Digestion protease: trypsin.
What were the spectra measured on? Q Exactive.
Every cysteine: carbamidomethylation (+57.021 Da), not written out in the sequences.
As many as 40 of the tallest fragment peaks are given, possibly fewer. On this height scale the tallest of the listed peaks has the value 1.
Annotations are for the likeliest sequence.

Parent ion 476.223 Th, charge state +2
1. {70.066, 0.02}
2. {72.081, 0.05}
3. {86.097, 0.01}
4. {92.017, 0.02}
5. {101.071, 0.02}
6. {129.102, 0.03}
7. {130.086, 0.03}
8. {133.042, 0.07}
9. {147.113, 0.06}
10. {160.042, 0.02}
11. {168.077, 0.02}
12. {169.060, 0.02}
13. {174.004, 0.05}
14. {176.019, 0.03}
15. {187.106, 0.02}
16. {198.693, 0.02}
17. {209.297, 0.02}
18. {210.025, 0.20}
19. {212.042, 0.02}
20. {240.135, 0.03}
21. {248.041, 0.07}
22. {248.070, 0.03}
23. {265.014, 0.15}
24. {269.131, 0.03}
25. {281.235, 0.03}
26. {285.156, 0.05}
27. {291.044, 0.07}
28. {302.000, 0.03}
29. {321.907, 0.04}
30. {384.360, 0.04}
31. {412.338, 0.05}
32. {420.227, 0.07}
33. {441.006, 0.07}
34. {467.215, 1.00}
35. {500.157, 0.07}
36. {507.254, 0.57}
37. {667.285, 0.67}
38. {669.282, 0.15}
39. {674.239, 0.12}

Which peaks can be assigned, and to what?
- immonium V, 72.08
- immonium L/I, 86.10
- a1, 101.07
- y1-H2O, 129.10
- y1-NH3, 130.09
- immonium C(cam), 133.04
- y1, 147.11
- b2-H2O, 168.08
- b2-NH3, 169.06
- internal-CS, 248.07
- b3, 285.16
- y3, 420.23
- prec-H2O++, 467.22
- y4, 507.25
- y5, 667.29
- b6-H2O, 674.24

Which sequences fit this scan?
QGVCSCLK (confidence 0.90)